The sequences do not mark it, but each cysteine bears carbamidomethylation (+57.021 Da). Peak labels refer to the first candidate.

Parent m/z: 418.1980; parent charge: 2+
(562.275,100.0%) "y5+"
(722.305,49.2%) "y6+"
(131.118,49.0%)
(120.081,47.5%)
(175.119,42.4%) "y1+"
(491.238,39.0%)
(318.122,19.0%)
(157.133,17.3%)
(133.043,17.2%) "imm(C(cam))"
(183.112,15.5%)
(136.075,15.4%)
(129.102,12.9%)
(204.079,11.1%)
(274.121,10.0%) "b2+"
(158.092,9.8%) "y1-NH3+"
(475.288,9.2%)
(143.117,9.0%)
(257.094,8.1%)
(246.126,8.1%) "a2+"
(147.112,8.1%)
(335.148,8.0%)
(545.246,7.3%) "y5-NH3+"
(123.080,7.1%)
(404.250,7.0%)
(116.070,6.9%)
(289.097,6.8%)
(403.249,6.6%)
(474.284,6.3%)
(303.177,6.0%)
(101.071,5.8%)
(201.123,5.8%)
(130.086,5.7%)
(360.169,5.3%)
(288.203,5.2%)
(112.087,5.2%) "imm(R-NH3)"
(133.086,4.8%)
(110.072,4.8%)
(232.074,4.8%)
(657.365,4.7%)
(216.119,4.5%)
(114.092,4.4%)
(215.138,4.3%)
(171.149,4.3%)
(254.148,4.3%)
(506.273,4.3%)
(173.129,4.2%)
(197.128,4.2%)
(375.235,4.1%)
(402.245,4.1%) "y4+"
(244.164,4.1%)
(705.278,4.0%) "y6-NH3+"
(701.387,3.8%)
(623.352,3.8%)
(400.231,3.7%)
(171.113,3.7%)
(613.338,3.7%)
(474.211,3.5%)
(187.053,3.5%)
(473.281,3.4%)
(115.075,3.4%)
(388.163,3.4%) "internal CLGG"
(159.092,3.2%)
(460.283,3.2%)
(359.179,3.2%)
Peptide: LCCLGGR
Chance of being right: 80%
Next best: LCVACGR (10%)

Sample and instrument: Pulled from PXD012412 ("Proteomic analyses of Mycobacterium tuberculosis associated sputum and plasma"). The study covers Mycobacterium tuberculosis and Homo sapiens. Conditions of this sample: extract: FASP tryptic digest. The proteins underwent trypsin digestion. Spectra were recorded on Q Exactive using HCD fragmentation.